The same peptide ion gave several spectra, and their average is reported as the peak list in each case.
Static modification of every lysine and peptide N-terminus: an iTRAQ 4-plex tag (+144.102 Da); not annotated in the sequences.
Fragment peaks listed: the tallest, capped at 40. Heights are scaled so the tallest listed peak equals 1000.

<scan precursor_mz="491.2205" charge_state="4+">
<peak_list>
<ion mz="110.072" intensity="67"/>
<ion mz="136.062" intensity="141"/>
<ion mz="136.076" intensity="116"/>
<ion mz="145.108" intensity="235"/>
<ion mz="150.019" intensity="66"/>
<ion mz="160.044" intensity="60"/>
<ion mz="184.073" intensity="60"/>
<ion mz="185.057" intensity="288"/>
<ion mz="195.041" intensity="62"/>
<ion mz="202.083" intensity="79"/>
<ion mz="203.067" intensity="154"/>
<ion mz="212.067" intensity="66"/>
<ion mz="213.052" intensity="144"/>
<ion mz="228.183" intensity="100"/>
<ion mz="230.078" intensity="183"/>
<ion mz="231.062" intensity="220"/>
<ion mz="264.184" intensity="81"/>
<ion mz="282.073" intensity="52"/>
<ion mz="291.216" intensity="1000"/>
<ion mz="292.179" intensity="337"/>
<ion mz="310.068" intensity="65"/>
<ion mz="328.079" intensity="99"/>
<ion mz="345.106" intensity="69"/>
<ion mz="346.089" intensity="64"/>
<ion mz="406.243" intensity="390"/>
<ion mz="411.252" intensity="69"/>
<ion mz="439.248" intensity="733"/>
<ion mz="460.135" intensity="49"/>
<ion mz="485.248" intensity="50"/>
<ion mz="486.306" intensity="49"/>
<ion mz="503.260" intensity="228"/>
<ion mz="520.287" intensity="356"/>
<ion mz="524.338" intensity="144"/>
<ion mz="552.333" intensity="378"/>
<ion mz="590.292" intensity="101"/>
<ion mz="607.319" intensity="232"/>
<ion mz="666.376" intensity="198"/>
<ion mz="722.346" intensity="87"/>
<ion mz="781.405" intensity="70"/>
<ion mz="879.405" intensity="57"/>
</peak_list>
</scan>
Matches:
* FFLNDDDDNDSNDK	almost certain, 99%
Modifications: only the fixed ones; Molecular formula: C77[13C]6H120N20[15N]2O33; Theoretical neutral mass: 1960.8530 Da; Backbone bonds with an ion: 10 of 13; Order not fixed by the main ion series: D6-N9
Peak labels: 145.108 is cleaved tag, 184.073 is internal SN-H2O, 185.057 is internal DS-H2O, 202.083 is internal SN, 203.067 is internal DS, 230.078 is internal ND, 231.062 is internal DD, 264.184 is a1, 291.216 is y1, 292.179 is b1, 345.106 is internal NDD, 346.089 is internal DDD, 406.243 is y2, 411.252 is a2, 439.248 is b2, 460.135 is internal NDDD, 503.260 is y3-NH3, 520.287 is y3, 524.338 is a3, 552.333 is b3, 590.292 is y4-NH3, 607.319 is y4, 666.376 is b4, 722.346 is y5, 781.405 is b5, 879.405 is b6-NH3

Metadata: The sample under study is from Plasmodium falciparum. The method of fragmentation was HCD.